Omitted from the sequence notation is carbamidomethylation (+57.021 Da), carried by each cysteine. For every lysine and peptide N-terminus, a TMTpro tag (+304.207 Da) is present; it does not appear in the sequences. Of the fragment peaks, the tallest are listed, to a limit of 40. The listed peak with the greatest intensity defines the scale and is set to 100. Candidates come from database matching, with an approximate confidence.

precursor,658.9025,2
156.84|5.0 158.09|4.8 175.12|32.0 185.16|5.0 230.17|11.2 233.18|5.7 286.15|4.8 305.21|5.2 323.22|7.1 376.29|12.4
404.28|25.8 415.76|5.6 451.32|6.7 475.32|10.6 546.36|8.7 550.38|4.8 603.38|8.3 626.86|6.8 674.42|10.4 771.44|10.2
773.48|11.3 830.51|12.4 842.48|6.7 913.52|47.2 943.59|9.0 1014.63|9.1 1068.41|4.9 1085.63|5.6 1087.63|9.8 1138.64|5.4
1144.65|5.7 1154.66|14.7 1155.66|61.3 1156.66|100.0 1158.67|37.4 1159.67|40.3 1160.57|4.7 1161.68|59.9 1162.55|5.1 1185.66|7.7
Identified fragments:
ion	m/z
y10	913.52
y1	175.12
b1	404.28
b7	830.51
a1	376.29
b6	773.48
b2	475.32
b5	674.42
y8	771.44
b9	1014.63
b8	943.59
b3	546.36
b4	603.38
y9	842.48
tag ion	305.21
y1-NH3	158.09
y2-NH3	286.15
Peptide: VAAGAVGLAQR (99%)
PTMs: only the fixed ones; Molecular formula: C51[13C]7H102N16[15N]2O16; Explained intensity: 35%; Bonds covered: 10 of 10; Species: Mus musculus; Observed mass: 1315.790 Da; Cleavage: one end was not made by the enzyme

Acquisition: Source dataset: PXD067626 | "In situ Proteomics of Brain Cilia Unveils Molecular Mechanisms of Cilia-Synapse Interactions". Biological source: Mus musculus. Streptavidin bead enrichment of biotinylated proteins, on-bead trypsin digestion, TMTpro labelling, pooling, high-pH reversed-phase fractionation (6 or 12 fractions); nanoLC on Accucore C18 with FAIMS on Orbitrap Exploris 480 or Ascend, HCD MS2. Experimental condition: extract: streptavidin-enriched biotinylated proteins; fraction: fraction 8. The proteins underwent trypsin digestion. The fragmentation method was HCD.